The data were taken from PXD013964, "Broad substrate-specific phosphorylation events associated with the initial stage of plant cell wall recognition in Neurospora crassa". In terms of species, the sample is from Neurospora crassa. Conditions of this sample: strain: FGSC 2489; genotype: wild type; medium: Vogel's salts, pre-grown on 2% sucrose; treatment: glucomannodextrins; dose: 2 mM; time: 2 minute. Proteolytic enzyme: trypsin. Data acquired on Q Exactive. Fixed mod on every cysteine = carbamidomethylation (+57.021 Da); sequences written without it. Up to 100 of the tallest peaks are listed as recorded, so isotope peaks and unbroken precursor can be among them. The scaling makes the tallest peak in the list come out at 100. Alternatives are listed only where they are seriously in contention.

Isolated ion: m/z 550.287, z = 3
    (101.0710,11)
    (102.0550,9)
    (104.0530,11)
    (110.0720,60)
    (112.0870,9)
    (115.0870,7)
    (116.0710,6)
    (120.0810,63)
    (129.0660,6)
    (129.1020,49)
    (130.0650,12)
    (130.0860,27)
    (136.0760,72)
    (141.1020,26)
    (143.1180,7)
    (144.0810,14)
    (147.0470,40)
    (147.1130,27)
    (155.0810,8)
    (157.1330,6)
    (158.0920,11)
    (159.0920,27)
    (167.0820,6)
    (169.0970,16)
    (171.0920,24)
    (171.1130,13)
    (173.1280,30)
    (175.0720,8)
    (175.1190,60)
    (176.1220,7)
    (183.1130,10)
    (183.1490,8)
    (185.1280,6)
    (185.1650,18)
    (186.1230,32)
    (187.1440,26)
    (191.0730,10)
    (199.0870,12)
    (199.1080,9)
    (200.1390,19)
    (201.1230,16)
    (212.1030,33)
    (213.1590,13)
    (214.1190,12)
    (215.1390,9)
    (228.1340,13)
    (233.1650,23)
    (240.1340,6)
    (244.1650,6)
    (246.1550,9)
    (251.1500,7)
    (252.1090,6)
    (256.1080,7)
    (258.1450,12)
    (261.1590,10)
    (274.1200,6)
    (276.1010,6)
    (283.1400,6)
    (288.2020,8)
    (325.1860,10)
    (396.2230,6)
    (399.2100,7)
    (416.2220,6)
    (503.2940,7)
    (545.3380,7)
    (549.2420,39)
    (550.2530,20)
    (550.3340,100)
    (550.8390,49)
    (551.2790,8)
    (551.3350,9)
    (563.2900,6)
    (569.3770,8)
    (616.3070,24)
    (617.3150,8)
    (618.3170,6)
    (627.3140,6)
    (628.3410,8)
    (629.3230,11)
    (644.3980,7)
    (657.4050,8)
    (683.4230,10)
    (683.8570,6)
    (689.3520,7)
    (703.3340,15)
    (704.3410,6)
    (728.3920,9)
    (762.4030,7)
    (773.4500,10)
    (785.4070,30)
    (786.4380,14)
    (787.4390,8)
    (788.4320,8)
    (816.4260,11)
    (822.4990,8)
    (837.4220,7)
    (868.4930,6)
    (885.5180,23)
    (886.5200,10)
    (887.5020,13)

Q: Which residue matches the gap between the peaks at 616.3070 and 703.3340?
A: A residue mass of 87.0320, that of serine (S), matches the observed gap of 87.0270.

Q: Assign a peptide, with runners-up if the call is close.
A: APNLASAAHLSPGWEK
Match probability: 99%

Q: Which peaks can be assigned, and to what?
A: imm(E) = 102.06, imm(H) = 110.07, y1-H2O+ = 129.10, y1-NH3+ = 130.09, a2+ = 141.10, y1+ = 147.11, imm(W) = 159.09, b2+ = 169.10, y2-H2O+ = 258.15, b3+ = 283.14, int PNL = 325.19, b4+ = 396.22, y5+ = 616.31, y5+ isotope = 617.32, y5+ 2nd isotope = 618.32, y12++ = 627.31, y13++ = 683.86, y6+ = 703.33, y6+ isotope = 704.34, y7+ = 816.43

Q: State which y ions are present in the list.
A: y1, y5, y6, y7, y12 and y13.

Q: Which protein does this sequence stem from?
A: AP-2 complex subunit alpha (NCU03440, Q1K5B2), residues 702 to 717.

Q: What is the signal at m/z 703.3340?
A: m/z 703.3340 is y6+: the last 6 residues (SPGWEK), charge 1+.